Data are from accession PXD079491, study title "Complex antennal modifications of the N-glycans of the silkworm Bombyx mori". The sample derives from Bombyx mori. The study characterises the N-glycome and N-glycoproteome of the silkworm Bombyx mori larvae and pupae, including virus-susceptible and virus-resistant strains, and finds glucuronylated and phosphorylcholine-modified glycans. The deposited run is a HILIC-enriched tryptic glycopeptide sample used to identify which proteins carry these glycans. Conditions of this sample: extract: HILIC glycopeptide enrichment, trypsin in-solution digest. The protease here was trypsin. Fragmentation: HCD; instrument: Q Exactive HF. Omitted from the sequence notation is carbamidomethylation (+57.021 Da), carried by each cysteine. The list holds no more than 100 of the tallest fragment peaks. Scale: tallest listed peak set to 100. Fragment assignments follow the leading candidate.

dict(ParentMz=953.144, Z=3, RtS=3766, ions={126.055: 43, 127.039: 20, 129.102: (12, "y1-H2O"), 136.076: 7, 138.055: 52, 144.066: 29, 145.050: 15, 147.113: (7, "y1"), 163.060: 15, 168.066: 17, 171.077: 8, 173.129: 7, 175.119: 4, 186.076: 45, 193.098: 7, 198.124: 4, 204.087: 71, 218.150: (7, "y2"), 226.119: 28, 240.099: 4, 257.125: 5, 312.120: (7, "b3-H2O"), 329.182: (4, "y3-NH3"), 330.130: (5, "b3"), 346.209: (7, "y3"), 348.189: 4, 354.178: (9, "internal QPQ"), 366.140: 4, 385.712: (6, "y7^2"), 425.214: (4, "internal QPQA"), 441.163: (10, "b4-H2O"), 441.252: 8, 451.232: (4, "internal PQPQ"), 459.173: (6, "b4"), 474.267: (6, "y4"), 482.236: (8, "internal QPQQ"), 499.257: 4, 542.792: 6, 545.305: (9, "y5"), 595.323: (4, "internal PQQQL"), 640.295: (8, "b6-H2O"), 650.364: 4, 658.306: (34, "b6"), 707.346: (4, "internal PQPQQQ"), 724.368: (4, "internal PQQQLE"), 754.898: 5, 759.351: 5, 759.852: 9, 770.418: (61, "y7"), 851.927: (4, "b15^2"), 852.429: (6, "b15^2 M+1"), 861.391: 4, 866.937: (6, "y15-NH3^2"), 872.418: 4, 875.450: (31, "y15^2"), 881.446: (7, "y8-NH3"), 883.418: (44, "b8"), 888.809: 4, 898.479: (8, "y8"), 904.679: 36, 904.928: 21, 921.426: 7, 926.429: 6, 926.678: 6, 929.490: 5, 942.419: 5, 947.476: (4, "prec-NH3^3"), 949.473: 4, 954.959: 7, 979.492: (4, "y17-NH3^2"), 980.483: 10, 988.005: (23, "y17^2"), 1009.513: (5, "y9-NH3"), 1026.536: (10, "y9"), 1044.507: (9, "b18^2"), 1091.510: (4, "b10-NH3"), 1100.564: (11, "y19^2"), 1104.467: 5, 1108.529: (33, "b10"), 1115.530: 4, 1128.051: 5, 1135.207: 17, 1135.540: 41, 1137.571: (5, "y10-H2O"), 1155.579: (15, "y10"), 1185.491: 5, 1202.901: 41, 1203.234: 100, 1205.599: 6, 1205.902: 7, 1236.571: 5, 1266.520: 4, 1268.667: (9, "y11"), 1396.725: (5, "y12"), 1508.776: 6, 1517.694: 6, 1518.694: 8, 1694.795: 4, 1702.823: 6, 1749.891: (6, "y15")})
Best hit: (ac)-ADTEKAPQPQPQQQLEQQPQAQQAK (confident)
Mods: acetylation on the N-terminus
Molecular formula: C120H193N37O44
Calculated mass: 2856.4002 Da
Bond coverage: 16 of 24
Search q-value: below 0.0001
Order not fixed by the main ion series: A1-T3, K5-A6, P7-Q8, P9-Q10, P11-Q13, P19-Q20